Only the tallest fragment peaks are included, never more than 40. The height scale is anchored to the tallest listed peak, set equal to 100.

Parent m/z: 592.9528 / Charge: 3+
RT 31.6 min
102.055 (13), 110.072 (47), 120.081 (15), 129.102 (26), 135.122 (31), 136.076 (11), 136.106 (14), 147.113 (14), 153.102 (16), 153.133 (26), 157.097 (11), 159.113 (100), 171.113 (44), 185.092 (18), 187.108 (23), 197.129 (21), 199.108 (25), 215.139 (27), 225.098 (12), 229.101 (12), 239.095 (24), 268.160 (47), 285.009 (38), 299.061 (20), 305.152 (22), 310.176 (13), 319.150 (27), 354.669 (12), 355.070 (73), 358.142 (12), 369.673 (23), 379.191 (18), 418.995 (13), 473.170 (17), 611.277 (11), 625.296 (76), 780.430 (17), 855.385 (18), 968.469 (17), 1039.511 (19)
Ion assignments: Imm-E (102.055), Imm-H (110.072), y1-H2O (135.122), y1-NH3 (136.106), y1 (153.133), a2 (171.113), b2 (199.108), y2 (268.160), internal EPM (358.142), b7 2+ (369.673), y3-H2O (379.191), internal PMED (473.170), y5 (625.296), y7 (855.385), y8 (968.469), y9 (1039.511)
Proposed sequence: TPSVESHALTEPMEDK[Label:13C(6)]
Est. probability: 0.90
Modified residues: a heavy SILAC label on K16 | Theoretical neutral mass: 1775.8343 Da | Intensity explained: 44% | Bonds covered: 7 of 15 | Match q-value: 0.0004 | Taxon: Mus musculus | Observed mass: 1775.837 Da

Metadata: Origin (species): Mus musculus. Sample details: treatment: germ-free. The sample was digested using trypsin. The spectra were recorded with HCD fragmentation.